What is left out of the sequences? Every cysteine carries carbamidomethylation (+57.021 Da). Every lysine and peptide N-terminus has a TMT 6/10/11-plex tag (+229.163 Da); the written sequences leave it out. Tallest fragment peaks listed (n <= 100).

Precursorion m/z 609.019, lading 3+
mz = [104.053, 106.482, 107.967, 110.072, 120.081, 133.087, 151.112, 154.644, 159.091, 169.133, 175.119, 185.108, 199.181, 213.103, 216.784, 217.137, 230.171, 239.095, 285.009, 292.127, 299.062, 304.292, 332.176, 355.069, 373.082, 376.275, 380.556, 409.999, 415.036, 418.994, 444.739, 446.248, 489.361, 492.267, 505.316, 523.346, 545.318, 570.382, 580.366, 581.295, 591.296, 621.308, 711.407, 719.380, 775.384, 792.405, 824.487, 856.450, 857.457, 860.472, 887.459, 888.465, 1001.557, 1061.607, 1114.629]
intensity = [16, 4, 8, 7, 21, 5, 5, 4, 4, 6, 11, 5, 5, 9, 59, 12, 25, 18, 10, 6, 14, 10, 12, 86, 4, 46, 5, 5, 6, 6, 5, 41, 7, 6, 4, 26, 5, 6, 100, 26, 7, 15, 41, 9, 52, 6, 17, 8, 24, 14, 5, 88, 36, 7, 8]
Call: FDEPGLILMGFK
How sure: confident, 99%
Chemical formula: C81[13C]8H139N15[15N]2O21S; Theoretical neutral mass: 1824.0261 Da; Intensity explained: 51%; Bonds covered: 9 of 11; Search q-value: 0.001; Order taken from the database: F1-D2, P4-G5
Peak identities: imm(M) at 104.053, imm(F) at 120.081, whole tag at 230.171, y1 at 376.275, b2 at 492.267, y2 at 523.346, y3 at 580.366, b3 at 621.308, y4 at 711.407, b5 at 775.384, y5 at 824.487, a6 at 860.472, b6 at 888.465, b7 at 1001.557, b8 at 1114.629

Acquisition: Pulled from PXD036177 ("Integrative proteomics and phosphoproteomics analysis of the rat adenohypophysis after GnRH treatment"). The sample originates from Rattus norvegicus. Conditions of this sample: material: adenohypophysis; multiplexed conditions: negative control and GnRH (gonadorelin) treated. For digestion, trypsin was used. Instrument and fragmentation method: Q Exactive HF, HCD.